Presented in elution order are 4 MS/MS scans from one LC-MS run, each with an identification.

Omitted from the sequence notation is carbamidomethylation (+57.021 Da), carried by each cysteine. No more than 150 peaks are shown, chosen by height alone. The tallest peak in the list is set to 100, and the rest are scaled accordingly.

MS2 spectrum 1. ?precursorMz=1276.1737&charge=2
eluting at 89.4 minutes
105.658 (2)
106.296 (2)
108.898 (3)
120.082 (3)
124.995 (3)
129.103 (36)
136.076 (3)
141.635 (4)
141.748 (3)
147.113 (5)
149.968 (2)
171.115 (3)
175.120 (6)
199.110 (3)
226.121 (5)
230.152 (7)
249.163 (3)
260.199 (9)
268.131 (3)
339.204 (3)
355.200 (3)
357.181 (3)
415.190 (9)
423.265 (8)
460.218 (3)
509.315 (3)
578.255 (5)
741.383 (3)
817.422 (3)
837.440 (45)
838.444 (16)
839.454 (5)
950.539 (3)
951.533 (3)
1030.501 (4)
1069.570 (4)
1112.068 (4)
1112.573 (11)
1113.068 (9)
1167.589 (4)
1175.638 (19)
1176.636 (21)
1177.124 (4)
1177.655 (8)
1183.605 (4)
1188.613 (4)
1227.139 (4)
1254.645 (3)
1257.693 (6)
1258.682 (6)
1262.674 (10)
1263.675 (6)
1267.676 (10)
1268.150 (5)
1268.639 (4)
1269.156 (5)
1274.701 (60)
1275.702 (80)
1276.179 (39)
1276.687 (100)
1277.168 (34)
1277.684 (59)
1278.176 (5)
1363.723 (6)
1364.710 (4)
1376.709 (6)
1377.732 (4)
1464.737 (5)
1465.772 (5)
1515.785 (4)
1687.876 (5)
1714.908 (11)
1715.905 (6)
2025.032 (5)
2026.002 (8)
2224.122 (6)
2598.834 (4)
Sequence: VTKPTPTNTFTTSPQLPSTEYLK
Confidence: 0.90
Peak assignments: 120.08 [imm(F)]; 129.10 [y1-18]; 136.08 [imm(Y)]; 147.11 [y1]; 171.12 [int. PT-28]; 199.11 [int. PT]; 226.12 [int. PQ]; 230.15 [int. TK]; 260.20 [y2]; 339.20 [int. PQL]; 423.27 [y3]; 509.32 [b5-18]; 837.44 [y7]; 838.44 [y7 iso1]; 839.45 [y7 iso2]; 950.54 [y8]; 1069.57 [b10-18]; 1112.07 [y20^2+]; 1167.59 [y21-17^2+]; 1175.64 [y10]; 1176.64 [y10 iso1]; 1188.61 [b11]; 1262.67 [y11]; 1263.68 [y11 iso1]; 1267.68 [precursor-17^2+]; 1276.18 [precursor^2+]; 1276.69 [precursor^2+ iso1]; 1363.72 [y12]; 1376.71 [b13]; 1464.74 [y13]; 1714.91 [b16]; 1715.91 [b16 iso1]; 2025.03 [y18]

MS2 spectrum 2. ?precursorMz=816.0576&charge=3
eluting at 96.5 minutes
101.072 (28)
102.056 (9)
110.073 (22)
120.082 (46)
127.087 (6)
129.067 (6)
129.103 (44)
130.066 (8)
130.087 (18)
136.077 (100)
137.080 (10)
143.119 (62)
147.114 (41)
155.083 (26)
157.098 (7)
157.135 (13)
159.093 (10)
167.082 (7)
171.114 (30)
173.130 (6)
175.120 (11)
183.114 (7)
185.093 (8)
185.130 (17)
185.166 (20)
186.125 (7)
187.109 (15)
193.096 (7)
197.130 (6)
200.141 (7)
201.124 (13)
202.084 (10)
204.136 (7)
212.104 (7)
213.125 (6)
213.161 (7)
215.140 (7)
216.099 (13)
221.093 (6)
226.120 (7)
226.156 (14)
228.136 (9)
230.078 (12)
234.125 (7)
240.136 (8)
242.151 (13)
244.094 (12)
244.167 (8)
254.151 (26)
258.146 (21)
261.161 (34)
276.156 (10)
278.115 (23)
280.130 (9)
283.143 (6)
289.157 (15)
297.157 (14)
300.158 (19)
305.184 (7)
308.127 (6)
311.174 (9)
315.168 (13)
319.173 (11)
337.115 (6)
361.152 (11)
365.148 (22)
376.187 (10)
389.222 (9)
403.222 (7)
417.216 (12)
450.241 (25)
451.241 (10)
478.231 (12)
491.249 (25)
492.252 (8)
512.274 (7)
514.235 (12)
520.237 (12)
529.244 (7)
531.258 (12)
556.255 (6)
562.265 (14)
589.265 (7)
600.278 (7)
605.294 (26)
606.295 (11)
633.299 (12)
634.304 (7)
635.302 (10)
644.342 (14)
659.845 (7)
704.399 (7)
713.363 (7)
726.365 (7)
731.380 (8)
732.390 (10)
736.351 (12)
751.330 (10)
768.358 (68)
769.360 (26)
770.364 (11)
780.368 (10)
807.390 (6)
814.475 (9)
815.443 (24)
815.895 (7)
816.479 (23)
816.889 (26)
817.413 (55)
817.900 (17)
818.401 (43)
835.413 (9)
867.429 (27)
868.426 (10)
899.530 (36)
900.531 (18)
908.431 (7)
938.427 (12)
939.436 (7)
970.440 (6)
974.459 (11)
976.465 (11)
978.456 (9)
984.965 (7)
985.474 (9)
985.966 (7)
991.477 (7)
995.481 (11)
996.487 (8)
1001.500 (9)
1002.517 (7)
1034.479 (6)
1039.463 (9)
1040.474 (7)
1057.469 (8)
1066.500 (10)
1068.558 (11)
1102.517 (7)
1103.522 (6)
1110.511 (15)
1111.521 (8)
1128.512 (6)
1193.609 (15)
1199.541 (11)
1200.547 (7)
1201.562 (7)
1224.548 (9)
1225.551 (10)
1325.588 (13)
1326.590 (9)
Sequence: GISGYPGVYNLTNDQVYNSQEK
Confidence: 0.99
Peak assignments: 101.07 [imm(Q)]; 102.06 [imm(E)]; 129.10 [y1-18]; 130.07 [y2-17^2+]; 130.09 [y1-17]; 136.08 [imm(Y)]; 137.08 [imm(Y) iso1]; 143.12 [a2]; 147.11 [y1]; 171.11 [b2]; 240.14 [b3-18]; 254.15 [int. PGV]; 258.15 [b3]; 276.16 [y2]; 297.16 [b4-18]; 308.13 [int. SGY]; 315.17 [b4]; 365.15 [int. YNS]; 417.22 [int. YPGV]; 450.24 [a5]; 451.24 [a5 iso1]; 478.23 [b5]; 491.25 [y4]; 492.25 [y4 iso1]; 531.26 [int. PGVYN]; 605.29 [y5]; 606.30 [y5 iso1]; 644.34 [int. PGVYNL]; 713.36 [b8-18]; 731.38 [b8]; 751.33 [y6-17]; 768.36 [y6]; 769.36 [y6 iso1]; 770.36 [y6 iso2]; 867.43 [y7]; 868.43 [y7 iso1]; 976.47 [y17-17^2+]; 978.46 [y8-17]; 984.97 [y17^2+]; 985.47 [y17^2+ iso1]; 995.48 [y8]; 996.49 [y8 iso1]; 1066.50 [y18^2+]; 1110.51 [y9]; 1111.52 [y9 iso1]; 1224.55 [y10]; 1225.55 [y10 iso1]; 1325.59 [y11]; 1326.59 [y11 iso1]

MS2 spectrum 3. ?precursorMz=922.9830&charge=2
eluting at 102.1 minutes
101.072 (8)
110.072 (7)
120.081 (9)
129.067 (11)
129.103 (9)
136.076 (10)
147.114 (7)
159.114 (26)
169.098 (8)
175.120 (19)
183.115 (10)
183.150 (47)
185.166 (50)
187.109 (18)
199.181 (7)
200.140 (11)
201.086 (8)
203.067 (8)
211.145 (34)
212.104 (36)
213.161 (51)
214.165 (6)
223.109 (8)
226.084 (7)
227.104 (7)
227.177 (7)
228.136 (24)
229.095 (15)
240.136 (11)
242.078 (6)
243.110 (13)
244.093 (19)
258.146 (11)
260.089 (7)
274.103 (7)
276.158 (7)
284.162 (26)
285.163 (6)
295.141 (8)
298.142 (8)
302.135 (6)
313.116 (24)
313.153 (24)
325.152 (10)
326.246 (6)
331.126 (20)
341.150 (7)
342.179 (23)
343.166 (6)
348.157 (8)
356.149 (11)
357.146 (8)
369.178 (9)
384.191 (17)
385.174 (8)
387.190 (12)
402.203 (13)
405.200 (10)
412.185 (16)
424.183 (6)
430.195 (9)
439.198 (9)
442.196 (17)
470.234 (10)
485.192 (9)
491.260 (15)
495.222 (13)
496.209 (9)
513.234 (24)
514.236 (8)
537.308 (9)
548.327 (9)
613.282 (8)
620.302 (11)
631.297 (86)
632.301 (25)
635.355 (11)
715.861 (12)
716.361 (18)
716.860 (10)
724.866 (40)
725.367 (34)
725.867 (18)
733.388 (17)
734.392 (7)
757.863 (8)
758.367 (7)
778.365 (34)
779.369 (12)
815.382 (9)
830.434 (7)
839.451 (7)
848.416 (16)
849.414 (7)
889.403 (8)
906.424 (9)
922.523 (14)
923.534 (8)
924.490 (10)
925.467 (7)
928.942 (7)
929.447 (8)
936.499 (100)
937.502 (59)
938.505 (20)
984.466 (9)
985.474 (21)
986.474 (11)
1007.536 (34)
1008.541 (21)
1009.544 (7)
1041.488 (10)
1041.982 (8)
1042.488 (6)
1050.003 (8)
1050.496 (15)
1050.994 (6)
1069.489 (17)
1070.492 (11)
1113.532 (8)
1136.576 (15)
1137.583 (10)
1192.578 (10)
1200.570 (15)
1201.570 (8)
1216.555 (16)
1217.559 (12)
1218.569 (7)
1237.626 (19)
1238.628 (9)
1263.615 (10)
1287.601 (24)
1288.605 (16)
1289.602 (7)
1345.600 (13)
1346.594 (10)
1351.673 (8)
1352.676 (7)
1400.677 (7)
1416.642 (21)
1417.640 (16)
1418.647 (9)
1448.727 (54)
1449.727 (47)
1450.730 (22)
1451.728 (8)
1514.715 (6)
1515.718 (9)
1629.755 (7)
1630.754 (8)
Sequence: SVPLPNTEAPGFSPIYR
Confidence: 0.99
Peak assignments: 120.08 [imm(F)]; 136.08 [imm(Y)]; 159.11 [a2]; 169.10 [b2-18]; 175.12 [y1]; 187.11 [b2]; 284.16 [b3]; 285.16 [b3 iso1]; 295.14 [int. PNT-18]; 298.14 [int. EAP]; 302.14 [int. TEA]; 313.15 [int. PNT]; 442.20 [int. PNTE]; 513.23 [int. PNTEA]; 514.24 [int. PNTEA iso1]; 548.33 [y4]; 635.36 [y5]; 715.86 [y13-18^2+]; 716.36 [y13-18^2+ iso1]; 716.86 [y13-18^2+ iso2]; 724.87 [y13^2+]; 725.37 [y13^2+ iso1]; 725.87 [y13^2+ iso2]; 839.45 [y7]; 936.50 [y8]; 937.50 [y8 iso1]; 938.51 [y8 iso2]; 1007.54 [y9]; 1008.54 [y9 iso1]; 1009.54 [y9 iso2]; 1136.58 [y10]; 1137.58 [y10 iso1]; 1237.63 [y11]; 1238.63 [y11 iso1]; 1351.67 [y12]; 1352.68 [y12 iso1]; 1448.73 [y13]; 1449.73 [y13 iso1]; 1450.73 [y13 iso2]; 1451.73 [y13 iso3]
Probably co-isolated: AGDSVAEFYQFPEEEK (2+, m/z 923.42): 129.07 [b2]; 147.11 [y1]; 244.09 [b3]; 276.16 [y2]; 331.13 [b4]; 405.20 [y3]; 430.20 [b5]; 631.30 [y5]; 778.37 [y6]; 906.42 [y7]; 1069.49 [y8]; 1216.56 [y9]; 1345.60 [y10]; 1416.64 [y11]; 1515.72 [y12]

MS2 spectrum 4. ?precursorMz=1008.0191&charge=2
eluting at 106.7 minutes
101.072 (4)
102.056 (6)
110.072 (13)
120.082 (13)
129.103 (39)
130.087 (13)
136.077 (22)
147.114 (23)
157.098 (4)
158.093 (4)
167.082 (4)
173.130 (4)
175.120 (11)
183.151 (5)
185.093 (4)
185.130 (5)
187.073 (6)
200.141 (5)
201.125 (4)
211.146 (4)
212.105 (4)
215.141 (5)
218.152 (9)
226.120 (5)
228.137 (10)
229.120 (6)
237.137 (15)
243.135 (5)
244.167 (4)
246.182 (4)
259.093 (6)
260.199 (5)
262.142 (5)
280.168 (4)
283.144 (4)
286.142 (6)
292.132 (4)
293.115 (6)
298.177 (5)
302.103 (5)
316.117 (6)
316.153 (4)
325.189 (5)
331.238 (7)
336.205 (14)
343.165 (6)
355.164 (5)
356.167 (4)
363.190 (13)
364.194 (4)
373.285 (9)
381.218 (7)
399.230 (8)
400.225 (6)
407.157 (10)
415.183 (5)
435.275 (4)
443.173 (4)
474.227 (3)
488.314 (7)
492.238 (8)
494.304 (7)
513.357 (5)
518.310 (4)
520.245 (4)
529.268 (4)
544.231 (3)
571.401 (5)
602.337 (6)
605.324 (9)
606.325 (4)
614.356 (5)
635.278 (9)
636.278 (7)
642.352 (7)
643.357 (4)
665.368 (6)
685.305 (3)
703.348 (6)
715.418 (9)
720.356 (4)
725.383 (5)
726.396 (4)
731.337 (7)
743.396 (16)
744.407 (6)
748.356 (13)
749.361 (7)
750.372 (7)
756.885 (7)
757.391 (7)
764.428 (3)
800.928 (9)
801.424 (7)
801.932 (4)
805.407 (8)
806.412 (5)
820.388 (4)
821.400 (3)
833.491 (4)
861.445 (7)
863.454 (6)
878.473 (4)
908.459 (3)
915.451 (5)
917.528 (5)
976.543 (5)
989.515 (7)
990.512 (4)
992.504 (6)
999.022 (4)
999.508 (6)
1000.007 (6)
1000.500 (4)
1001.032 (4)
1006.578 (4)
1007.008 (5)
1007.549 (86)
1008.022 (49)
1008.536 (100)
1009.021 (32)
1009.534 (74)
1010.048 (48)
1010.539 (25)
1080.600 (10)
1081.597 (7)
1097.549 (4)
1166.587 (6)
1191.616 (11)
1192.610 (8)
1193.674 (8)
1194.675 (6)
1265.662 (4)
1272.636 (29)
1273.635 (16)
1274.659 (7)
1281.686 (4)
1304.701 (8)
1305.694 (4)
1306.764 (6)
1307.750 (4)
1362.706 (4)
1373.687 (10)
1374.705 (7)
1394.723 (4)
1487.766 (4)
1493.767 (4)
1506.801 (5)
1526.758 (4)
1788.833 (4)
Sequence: KVGDELTPGEAIAEIETDK
Confidence: 0.99
Peak assignments: 102.06 [imm(E)]; 129.10 [y1-18]; 130.09 [y1-17]; 147.11 [y1]; 211.15 [b2-17]; 262.14 [y2]; 302.10 [int. GDE]; 355.16 [int. PGEA]; 363.19 [y3]; 364.19 [y3 iso1]; 400.23 [b4]; 474.23 [y4-18]; 492.24 [y4]; 529.27 [b5]; 605.32 [y5]; 606.33 [y5 iso1]; 614.36 [a6]; 642.35 [b6]; 643.36 [b6 iso1]; 725.38 [b7-18]; 743.40 [b7]; 805.41 [y7]; 806.41 [y7 iso1]; 989.52 [y9]; 990.51 [y9 iso1]; 999.02 [precursor-18^2+]; 999.51 [precursor-17^2+]; 1000.01 [precursor-17^2+ iso1]; 1000.50 [precursor-17^2+ iso2]; 1008.02 [precursor^2+]; 1097.55 [b11]; 1272.64 [y12]; 1273.64 [y12 iso1]; 1281.69 [b13]; 1373.69 [y13]; 1506.80 [b15-17]
Probably co-isolated: VGEEEYLLYTDKEILAK (2+, m/z 1007.03): 157.10 [b2]; 218.15 [y2]; 286.14 [b3]; 331.24 [y3]; 415.18 [b4]; 544.23 [b5]; 1080.60 [y9]

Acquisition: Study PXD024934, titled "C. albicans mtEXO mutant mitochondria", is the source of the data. Organism(s): Candida albicans. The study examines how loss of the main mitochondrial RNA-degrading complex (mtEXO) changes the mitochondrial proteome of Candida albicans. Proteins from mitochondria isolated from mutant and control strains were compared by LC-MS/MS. Experimental condition: material: isolated mitochondria; extract: FASP trypsin digest. Protease: trypsin. The mass spectrometer used was LTQ Orbitrap Elite, with HCD as the fragmentation method.